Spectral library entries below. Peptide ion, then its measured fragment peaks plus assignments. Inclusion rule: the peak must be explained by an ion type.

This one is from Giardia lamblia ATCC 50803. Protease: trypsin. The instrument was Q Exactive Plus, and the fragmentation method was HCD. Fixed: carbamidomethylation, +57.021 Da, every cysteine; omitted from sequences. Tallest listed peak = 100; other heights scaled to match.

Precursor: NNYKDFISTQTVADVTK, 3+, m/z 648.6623
136.08 100 immonium Y
147.11 60 y1
229.09 30 b2
248.16 26 y2
533.29 39 y5
632.37 32 y6
733.41 64 y7
782.35 40 b6
844.44 30 y8-NH3
895.43 27 b7
Est. probability: 99%